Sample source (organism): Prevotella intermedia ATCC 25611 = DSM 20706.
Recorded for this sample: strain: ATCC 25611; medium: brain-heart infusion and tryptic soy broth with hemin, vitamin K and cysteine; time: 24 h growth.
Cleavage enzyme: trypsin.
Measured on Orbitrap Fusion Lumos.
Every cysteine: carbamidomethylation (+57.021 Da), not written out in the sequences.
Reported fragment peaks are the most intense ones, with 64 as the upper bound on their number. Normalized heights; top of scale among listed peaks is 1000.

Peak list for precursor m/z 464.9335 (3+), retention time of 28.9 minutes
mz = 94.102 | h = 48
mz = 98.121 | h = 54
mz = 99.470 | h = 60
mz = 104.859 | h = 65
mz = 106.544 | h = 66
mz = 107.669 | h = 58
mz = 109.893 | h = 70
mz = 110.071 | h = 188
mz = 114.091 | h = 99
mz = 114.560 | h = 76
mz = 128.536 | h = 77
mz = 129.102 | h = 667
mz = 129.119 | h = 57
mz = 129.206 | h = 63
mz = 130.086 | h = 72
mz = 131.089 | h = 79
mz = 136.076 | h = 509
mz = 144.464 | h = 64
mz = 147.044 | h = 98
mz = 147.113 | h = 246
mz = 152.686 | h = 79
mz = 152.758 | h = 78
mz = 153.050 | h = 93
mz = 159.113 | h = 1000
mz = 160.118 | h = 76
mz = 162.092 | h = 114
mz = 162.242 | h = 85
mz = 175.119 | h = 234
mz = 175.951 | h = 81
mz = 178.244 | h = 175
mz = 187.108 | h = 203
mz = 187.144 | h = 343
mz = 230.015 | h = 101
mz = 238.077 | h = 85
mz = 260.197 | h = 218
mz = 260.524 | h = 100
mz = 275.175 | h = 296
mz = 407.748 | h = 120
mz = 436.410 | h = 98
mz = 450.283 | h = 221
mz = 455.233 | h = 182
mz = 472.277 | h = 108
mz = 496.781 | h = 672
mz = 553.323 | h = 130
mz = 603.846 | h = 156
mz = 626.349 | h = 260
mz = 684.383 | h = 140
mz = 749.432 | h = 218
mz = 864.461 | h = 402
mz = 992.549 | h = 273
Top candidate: SVTLKDGEIKFR
ID confidence: confident
Runners-up: none found
Modifications: none
Elemental formula: C62H105N17O19
Calculated mass: 1391.7773 Da
Precursor mass error: +1.0 ppm
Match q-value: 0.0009
Precursor neutral mass: 1391.779 Da
Residues whose order the peaks leave open: S1-V2, G7-I9, K10-F11
Peaks accounted for: {"159.113": "a2", "160.118": "a2 M+1", "175.119": "y1", "187.108": "b2", "450.283": "y3", "496.781": "y8++", "553.323": "y9++", "603.846": "y10++", "626.349": "b6-H2O", "749.432": "y6", "864.461": "y7", "992.549": "y8"}